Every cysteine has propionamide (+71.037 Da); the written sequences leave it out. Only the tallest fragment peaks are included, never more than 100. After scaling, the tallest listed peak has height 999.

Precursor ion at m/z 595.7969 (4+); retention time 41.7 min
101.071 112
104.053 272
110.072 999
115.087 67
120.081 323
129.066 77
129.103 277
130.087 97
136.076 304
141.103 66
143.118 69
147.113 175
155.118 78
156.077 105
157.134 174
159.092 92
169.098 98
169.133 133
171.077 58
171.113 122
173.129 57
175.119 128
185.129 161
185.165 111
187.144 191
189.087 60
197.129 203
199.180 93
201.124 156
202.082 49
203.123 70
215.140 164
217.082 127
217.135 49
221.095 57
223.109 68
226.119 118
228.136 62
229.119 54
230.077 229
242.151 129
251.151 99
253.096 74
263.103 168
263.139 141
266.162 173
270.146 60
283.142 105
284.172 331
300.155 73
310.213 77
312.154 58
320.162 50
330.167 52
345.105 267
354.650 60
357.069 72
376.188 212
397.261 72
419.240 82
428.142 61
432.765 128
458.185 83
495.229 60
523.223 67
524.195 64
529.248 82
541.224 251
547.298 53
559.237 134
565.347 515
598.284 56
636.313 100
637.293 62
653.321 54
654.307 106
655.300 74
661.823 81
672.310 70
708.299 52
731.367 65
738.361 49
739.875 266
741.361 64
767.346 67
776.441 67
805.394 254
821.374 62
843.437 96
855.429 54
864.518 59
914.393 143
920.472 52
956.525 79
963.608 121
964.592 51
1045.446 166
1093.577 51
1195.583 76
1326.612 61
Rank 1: NDDITLVMGVNDHLYDPALHK - very high
Chemical formula: C104H162N28O34S
Mass error: +2.3 ppm
Share of listed intensity explained: 57%
Measured neutral mass: 2379.158 Da
Residues whose order the peaks leave open: N1-D2, L6-V7, G9-V10, N11-D12, Y15-D16, P17-A18
Assigned peaks: imm(M) (104.053); imm(H) (110.072); y1-H2O (129.103); y1-NH3 (130.087); imm(Y) (136.076); internal-PA-CO (141.103); y1 (147.113); internal-AL-CO (157.134); internal-PA (169.098); internal-AL (185.129); internal-IT-CO (187.144); internal-IT-H2O (197.129); internal-DI-CO (201.124); a2 (202.082); internal-IT (215.140); internal-DI (229.119); b2 (230.077); internal-HL (251.151); y2-H2O (266.162); y2 (284.172); internal-DIT-H2O (312.154); internal-DIT (330.167); b3 (345.105); y3 (397.261); internal-PALH (419.240); b4 (458.185); b5-H2O (541.224); y9++ (547.298); b5 (559.237); y5 (565.347); y11-NH3++ (653.321); b6-H2O (654.307); b6-NH3 (655.300); y11++ (661.823); y13-NH3++ (731.367); y13++ (739.875); y14++ (805.394); y7 (843.437); y8 (956.525); y9 (1093.577)

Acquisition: The protease used was trypsin. Instrument for these spectra: Q Exactive.